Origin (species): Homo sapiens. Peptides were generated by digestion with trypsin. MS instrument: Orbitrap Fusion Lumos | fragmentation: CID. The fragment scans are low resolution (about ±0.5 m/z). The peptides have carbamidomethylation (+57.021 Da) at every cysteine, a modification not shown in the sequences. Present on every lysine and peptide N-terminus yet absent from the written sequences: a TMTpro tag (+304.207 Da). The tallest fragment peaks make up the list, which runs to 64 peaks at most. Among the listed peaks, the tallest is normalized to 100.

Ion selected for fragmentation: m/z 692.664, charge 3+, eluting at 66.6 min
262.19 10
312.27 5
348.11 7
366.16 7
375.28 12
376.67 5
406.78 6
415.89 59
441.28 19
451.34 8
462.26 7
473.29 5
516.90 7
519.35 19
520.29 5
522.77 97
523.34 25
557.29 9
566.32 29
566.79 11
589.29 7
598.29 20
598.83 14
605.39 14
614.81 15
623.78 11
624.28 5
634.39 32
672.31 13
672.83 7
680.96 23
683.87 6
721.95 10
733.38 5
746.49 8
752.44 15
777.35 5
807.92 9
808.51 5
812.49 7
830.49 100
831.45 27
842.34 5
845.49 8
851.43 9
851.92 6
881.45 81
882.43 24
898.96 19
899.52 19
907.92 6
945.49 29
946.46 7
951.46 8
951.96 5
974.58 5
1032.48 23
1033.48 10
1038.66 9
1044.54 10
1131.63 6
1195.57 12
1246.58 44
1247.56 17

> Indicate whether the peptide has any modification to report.
No modification to report.

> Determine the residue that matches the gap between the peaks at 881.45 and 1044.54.
That is a gap of 163.09, so it matches tyrosine (Y) (residue mass 163.06).

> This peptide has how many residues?
Residue count: 16.

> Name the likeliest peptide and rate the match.
* ADNFEYSDPVDGSISR (confidence 99%)

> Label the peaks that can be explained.
- 830.49: y8
- 522.77: b6 2+
- 881.45: b5
- 415.89: y8 2+
- 1246.58: b8
- 634.39: y6
- 945.49: y9
- 566.32: b7 2+
- 831.45: y8 13C
- 882.43: b5 13C
- 1032.48: y10
- 598.29: y11 2+
- 898.96: b14-H2O 2+
- 441.28: b5 2+
- 519.35: y5
- 1247.56: b8 13C
- 614.81: b8-H2O 2+
- 752.44: b4
- 605.39: b3
- 672.31: b9 2+
- 1195.57: y11
- 375.28: y3
- 623.78: b8 2+
- 1033.48: y10 13C
- 721.95: b10 2+
- 262.19: y2
- 1044.54: b6
- 807.92: b12 2+
- 951.46: b15 2+
- 516.90: y10 2+
- 589.29: y11-H2O 2+
- 946.46: y9 13C
- 462.26: y4
- 812.49: y8-H2O
- 406.78: y8-H2O 2+
- 907.92: b14 2+
- 1131.63: b7
- 733.38: y7
- 520.29: y5 13C

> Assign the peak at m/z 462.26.
That peak, m/z 462.26, is y4: the last 4 residues (SISR), charge 1+.